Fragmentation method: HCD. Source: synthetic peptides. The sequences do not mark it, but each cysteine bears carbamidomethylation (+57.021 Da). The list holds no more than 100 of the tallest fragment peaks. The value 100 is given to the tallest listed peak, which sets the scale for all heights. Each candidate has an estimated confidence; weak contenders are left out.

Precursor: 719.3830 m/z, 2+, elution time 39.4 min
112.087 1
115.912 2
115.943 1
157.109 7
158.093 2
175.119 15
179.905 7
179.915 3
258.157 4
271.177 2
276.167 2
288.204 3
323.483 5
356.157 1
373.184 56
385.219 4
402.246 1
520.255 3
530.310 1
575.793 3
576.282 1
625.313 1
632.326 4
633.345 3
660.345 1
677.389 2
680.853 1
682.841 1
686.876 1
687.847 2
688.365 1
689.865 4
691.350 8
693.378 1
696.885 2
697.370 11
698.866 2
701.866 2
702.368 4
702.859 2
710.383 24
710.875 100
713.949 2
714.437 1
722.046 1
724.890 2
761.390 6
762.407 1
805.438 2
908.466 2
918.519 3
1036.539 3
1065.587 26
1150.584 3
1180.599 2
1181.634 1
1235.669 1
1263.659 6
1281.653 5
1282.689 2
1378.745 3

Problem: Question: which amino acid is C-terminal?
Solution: It is arginine (R).

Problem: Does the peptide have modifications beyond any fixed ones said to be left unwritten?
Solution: Modifications to report: none.

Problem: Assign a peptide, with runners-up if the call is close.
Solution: RTDFLQFQNLR
P(correct): 99%

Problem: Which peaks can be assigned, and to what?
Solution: {"y1": 175.119, "y2": 288.204, "y3": 402.246, "y4": 530.310, "y6": 805.438, "y7": 918.519, "y8": 1065.587, "y9": 1180.599, "y10": 1281.653, "b2": 258.157, "b3": 373.184, "b4": 520.255, "b5": 633.345, "b6": 761.390, "b7": 908.466, "b8": 1036.539, "b9": 1150.584, "b9^2": 575.793, "b10": 1263.659, "b10^2": 632.326, "y1-H2O": 157.109, "y1-NH3": 158.093, "y2-NH3": 271.177, "y3-NH3": 385.219, "y5-NH3": 660.345, "b3-NH3": 356.157, "p-H2O^2": 710.383, "p-NH3^2": 710.875, "imm. R-NH3": 112.087}